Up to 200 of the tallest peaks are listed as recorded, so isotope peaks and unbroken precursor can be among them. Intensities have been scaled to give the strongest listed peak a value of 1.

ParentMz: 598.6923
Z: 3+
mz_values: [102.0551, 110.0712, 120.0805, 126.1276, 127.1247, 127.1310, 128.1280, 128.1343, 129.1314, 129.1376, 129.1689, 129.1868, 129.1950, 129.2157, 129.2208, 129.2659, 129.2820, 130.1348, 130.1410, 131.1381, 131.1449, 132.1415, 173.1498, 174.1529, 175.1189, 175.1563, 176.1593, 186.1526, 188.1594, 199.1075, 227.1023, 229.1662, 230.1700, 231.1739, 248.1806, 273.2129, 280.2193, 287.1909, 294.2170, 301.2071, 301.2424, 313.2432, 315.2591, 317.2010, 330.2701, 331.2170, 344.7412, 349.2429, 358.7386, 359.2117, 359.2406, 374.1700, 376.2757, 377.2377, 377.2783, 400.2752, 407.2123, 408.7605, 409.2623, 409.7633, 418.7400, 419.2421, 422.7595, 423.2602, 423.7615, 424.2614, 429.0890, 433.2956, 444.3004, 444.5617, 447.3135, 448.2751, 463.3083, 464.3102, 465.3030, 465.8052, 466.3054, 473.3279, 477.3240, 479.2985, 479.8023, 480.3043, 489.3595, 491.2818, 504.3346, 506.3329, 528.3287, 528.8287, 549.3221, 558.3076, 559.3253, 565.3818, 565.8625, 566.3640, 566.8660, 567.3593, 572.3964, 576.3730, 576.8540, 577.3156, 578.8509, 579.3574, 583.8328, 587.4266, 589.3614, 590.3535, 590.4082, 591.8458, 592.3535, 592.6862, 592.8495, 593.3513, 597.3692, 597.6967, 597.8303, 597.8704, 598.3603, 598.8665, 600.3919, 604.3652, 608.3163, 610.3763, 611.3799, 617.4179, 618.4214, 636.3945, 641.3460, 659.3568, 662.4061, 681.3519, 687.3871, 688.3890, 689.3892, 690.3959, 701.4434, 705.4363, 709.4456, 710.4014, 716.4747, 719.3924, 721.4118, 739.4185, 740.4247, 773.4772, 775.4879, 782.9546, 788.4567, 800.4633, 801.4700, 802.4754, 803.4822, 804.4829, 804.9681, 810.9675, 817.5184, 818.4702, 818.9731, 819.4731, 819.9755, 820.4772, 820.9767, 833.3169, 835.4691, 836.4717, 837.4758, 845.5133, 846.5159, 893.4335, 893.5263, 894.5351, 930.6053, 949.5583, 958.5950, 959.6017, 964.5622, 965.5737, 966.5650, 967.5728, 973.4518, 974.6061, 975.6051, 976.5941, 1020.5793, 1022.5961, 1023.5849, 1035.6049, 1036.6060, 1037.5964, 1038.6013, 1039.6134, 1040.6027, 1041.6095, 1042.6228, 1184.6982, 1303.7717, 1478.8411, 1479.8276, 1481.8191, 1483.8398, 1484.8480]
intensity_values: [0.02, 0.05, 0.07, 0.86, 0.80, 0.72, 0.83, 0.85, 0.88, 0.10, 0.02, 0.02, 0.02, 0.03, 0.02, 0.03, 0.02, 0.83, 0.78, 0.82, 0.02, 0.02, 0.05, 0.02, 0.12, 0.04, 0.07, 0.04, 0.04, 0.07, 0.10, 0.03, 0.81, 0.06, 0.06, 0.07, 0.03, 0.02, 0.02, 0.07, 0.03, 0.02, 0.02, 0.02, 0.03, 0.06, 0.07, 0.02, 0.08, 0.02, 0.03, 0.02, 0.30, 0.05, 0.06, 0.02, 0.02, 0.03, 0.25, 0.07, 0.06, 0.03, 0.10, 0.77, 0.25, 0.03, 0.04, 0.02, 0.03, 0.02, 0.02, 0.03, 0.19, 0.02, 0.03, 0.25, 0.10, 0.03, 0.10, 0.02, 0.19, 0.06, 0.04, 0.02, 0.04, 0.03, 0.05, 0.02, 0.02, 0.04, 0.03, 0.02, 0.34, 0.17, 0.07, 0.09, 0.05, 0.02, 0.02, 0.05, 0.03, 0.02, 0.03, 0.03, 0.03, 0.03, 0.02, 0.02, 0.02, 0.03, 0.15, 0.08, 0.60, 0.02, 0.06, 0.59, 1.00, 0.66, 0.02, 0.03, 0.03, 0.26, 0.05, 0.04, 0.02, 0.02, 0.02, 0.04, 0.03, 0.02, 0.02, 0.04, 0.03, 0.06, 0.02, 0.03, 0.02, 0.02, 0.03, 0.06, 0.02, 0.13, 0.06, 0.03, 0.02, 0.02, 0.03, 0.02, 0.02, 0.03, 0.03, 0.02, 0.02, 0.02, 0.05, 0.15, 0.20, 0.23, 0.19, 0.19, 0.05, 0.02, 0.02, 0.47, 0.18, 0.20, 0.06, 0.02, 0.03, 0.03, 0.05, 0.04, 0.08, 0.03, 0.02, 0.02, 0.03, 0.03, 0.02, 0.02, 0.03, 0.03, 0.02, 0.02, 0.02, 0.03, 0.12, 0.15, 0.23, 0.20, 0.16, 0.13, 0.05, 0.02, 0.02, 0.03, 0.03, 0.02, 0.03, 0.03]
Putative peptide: [+229.1629]-K[+229.1629]EEIPEFSK[+229.1629], 99%
Modifications: a TMT 6/10/11-plex tag on the N-terminus, a TMT 6/10/11-plex tag on K1 and a TMT 6/10/11-plex tag on K9
Intensity explained: 55%
Bond coverage: 8 of 8
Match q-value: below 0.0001
From protein: NADPH--cytochrome P450 reductase (Por, P00388)
Location: 48-56
Species: Rattus norvegicus
Observed mass: 1793.055 Da
Peaks accounted for: 376.28 is y1+ | 463.31 is y2+ | 610.38 is y3+ | 739.42 is y4+ | 836.47 is y5+ | 418.74 is y5++ | 949.56 is y6+ | 587.43 is b1+ | 294.22 is b1++ | 716.47 is b2+ | 358.74 is b2++ | 845.51 is b3+ | 423.26 is b3++ | 958.60 is b4+ | 479.80 is b4++ | 528.33 is b5++ | 1184.70 is b6+ | 592.85 is b6++ | 721.41 is y4-H2O+ | 817.52 is a3+ | 930.61 is a4+ | 592.69 is p-H2O+++ | 374.17 is internal PEF | 102.06 is imm. E | 120.08 is imm. F | 230.17 is cleaved tag | 126.13 is reporter ion | 127.12 is reporter ion | 127.13 is reporter ion | 128.13 is reporter ion | 128.13 is reporter ion | 129.13 is reporter ion | 129.14 is reporter ion | 130.13 is reporter ion | 130.14 is reporter ion | 131.14 is reporter ion | 131.14 is reporter ion | 132.14 is reporter ion M+1 | 231.17 is cleaved tag M+1 | 359.24 is b2++ M+1 | 377.28 is y1+ M+1 | 419.24 is y5++ M+1 | 423.76 is b3++ M+1 | 424.26 is b3++ M+2 | 464.31 is y2+ M+1 | 480.30 is b4++ M+1 | 528.83 is b5++ M+1 | 593.35 is b6++ M+1 | 611.38 is y3+ M+1 | 740.42 is y4+ M+1 | 837.48 is y5+ M+1 | 846.52 is b3+ M+1 | 959.60 is b4+ M+1

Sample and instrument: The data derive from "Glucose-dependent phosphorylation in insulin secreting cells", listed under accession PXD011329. The analysed material came from Rattus norvegicus. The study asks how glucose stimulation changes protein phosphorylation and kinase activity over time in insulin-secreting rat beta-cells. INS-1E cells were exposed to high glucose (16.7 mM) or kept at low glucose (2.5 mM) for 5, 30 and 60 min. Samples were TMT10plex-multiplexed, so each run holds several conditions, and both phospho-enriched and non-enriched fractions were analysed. Proteins were proteolysed with trypsin. Spectra were acquired on LTQ Orbitrap Elite.